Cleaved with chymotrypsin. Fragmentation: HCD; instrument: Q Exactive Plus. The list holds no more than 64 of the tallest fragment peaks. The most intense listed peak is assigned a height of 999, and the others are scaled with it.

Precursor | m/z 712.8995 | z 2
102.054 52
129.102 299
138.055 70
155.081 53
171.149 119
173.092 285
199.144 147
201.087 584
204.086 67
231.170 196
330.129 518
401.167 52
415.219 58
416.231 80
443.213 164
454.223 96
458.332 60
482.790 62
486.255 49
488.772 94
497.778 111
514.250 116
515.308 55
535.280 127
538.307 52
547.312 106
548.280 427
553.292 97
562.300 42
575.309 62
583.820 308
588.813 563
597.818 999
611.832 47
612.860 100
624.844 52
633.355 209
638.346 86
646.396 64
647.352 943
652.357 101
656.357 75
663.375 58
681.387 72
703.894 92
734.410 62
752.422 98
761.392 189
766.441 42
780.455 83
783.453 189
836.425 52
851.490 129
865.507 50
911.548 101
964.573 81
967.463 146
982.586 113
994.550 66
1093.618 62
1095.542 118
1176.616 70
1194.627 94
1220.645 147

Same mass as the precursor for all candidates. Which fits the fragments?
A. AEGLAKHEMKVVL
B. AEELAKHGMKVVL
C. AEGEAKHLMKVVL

B.

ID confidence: 99%
Annotated peaks: 102.054 (imm E), 171.149 (internal VV-CO), 173.092 (a2), 199.144 (internal VV), 201.087 (b2), 231.170 (y2), 330.129 (b3), 415.219 (a4), 416.231 (internal GMKV), 443.213 (b4), 454.223 (internal KHGM), 458.332 (y4), 486.255 (a5), 514.250 (b5), 548.280 (b10++), 588.813 (b11-H2O++), 597.818 (b11++), 612.860 (y11++), 638.346 (b12-H2O++), 646.396 (y6), 647.352 (b12++), 703.894 (parent-H2O++), 761.392 (b7-H2O), 783.453 (y7), 836.425 (b8), 911.548 (y8), 967.463 (b9), 982.586 (y9), 1176.616 (b11-H2O), 1194.627 (b11)